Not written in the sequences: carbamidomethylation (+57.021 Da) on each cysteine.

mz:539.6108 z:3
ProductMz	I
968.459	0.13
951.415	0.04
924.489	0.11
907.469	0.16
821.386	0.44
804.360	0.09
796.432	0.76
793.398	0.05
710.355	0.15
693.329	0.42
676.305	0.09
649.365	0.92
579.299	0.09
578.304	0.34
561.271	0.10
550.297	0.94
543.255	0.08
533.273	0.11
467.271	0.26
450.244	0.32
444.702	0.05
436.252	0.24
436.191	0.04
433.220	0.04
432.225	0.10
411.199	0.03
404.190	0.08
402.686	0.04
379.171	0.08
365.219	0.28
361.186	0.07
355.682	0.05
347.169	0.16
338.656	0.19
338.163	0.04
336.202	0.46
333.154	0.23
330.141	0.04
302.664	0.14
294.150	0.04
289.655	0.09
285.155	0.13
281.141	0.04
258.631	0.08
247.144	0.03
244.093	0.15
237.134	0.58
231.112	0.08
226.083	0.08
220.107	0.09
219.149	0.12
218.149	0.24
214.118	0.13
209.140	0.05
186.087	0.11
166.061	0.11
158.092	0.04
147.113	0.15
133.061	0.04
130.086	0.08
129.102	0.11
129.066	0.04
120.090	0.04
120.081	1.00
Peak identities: 120.081 imm F; 550.297 y5; 649.365 y6; 796.432 y7; 237.134 b2; 336.202 b3; 821.386 b7; 693.329 b6; 578.304 b5; 450.244 b4; 365.219 y3; 436.252 y4; 218.149 y2; 333.154 int(NAF); 338.656 b6-17^2; 907.469 y8-17; 347.169 b6^2; 244.093 int(QD); 147.113 y1; 285.155 int(VNA); 968.459 b8; 214.118 int(VN); 219.149 int(FV-28); 186.087 int(NA); 129.102 y1-18; 533.273 y5-17; 924.489 y8; 432.225 int(FVNA); 676.305 b6-17; 289.655 b5^2; 804.360 b7-17; 404.190 int(NAFA); 130.086 y1-17; 361.186 int(FVN); 209.140 a2; 793.398 a7; 281.141 b5-17^2; 158.092 int(NA-28); 338.163 b6-18^2; 402.686 b7-17^2; 433.220 b4-17; 247.144 int(FV); 411.199 b7^2
Peptide call: VHVNQDQFVNAFAK
Assignment confidence: firm
Modifications: none
Elemental formula: C73H109N21O21
Error: -0.1 ppm
Protein: Uncharacterized protein (A0A7M7G0T6)
Position in protein: 135-148
Organism: Nasonia vitripennis
Precursor neutral mass: 1615.811 Da

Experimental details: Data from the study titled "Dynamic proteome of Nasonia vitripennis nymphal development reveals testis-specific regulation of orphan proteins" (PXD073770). Taxonomy: Nasonia vitripennis. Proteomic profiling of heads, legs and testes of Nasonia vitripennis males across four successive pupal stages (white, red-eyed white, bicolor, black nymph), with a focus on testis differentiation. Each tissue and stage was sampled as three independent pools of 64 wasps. Enzymatic digestion was performed using trypsin. Run on Q Exactive HF.